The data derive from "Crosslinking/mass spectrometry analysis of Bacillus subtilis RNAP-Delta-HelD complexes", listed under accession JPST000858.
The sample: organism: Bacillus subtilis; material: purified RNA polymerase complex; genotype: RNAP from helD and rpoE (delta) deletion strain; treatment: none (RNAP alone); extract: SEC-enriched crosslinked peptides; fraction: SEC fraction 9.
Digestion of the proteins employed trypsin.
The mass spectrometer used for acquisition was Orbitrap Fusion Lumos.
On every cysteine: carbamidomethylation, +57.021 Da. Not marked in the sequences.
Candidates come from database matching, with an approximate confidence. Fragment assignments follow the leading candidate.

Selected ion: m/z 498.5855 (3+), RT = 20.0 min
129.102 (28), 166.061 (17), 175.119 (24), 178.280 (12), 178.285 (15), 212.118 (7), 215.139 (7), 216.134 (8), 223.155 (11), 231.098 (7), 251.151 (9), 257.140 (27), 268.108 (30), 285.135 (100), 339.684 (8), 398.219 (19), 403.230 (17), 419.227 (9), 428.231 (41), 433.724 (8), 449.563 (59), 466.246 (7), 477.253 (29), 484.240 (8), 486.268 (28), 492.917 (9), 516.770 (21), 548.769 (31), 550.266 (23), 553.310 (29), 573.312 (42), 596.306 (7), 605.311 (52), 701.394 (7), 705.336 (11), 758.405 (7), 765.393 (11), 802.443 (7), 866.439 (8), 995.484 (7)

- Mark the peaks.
  y1 175.119 | y3 403.230 | y4 550.266 | y5(2+) 339.684 | y6 765.393 | y7 866.439 | y7(2+) 433.724 | y8 995.484 | y9(2+) 548.769 | y10(2+) 605.311 | y11(3+) 449.563 | b2 285.135 | b3 398.219 | y4-64 486.268 | y6-64 701.394 | y7-64 802.443 | y9-64(2+) 516.770 | y10-64(2+) 573.312 | y10-18(2+) 596.306 | a2 257.140 | precursor-64(3+) 477.253 | int(IT) 215.139 | int(SK) 216.134 | int(HI-28) 223.155 | int(TE) 231.098 | int(HI) 251.151

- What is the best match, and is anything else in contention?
  FHITETSKM(+15.99)LDR (high, 99%)